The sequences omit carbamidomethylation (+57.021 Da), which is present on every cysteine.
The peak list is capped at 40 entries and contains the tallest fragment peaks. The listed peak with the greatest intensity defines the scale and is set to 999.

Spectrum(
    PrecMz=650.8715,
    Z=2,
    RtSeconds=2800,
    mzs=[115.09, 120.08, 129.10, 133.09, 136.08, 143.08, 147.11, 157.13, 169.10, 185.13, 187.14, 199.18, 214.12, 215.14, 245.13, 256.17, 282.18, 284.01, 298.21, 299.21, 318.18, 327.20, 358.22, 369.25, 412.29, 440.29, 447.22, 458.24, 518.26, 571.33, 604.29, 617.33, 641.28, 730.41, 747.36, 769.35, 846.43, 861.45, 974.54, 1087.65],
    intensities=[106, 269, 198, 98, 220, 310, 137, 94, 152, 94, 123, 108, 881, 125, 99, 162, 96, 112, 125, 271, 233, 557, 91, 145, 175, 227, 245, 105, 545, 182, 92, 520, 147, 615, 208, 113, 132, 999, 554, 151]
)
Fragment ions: y1 +K = 147.11; y3 +NG = 318.18; y4 +E = 447.22; y5 +A = 518.26; y6 +V = 617.33; y7 +L = 730.41; y8 +M = 861.45; y1-H2O = 129.10
Matches: {"[Acetyl]-KIRMLVAENGK": "85%"}
PTMs: acetylation on the N-terminus
Matched intensity: 36%
Cleavages seen: 7 of 10
Protein: Cyclin-D1-binding protein 1 (CCNDBP1, O95273)
Residues: 257-267
Organism: Homo sapiens
Precursor neutral mass: 1299.728 Da

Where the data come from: The sample is from Homo sapiens. The peptides come from proteins digested with trypsin. Fragmentation used: HCD.